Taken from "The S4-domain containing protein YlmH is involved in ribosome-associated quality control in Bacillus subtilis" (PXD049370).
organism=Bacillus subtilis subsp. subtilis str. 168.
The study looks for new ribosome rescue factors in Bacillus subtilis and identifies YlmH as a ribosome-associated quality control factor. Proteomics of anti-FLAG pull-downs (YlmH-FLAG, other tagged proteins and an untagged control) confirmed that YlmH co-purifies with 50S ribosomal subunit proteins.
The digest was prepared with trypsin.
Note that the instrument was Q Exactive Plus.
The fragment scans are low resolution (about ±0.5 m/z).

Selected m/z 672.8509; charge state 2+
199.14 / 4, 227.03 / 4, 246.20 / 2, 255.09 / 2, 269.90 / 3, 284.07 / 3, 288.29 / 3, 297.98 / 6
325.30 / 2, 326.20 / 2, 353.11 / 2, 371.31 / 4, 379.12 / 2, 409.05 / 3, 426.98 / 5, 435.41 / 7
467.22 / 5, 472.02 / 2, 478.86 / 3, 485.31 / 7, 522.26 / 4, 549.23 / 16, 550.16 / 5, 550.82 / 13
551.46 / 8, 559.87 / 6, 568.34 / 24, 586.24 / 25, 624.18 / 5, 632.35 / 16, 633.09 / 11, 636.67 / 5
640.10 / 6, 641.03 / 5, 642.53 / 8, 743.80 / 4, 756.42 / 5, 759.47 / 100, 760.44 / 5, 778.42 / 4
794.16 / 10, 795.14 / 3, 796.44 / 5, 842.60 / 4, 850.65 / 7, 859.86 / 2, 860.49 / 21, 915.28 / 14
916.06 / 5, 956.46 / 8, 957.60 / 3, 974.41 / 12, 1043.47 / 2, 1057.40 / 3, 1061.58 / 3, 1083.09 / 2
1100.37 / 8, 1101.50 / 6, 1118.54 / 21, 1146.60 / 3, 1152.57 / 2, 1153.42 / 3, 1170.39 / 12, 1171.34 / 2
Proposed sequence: [+26.0157]-SLGSNTPINM[+15.9949]IR, strong, 85%
Modified residues: an acetaldehyde adduct on the N-terminus and oxidation on M10
Calculated mass: 1343.6867 Da
Mass error: +0.4 ppm
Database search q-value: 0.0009
Protein: Small ribosomal subunit protein uS5 (rpsE, P21467)
Species: Bacillus subtilis
Neutral mass: 1343.687 Da
Order not shown by the fragments: S1-L2, P7-I8
Fragment matches:
199.14,a2
227.03,b2
284.07,b3
288.29,y2
353.11,b4-18
371.31,b4
435.41,y3
467.22,b5-18
485.31,b5
549.23,y4
550.16,y4 M+1
550.82,y10-18^2+
559.87,y10^2+
568.34,b6-18
586.24,b6
759.47,y6
760.44,y6 M+1
778.42,b8-18
796.44,b8
860.49,y7
956.46,y8-18
974.41,y8
1043.47,y9-18
1057.40,b10
1061.58,y9
1118.54,y10
1152.57,b11-18
1170.39,b11
1171.34,b11 M+1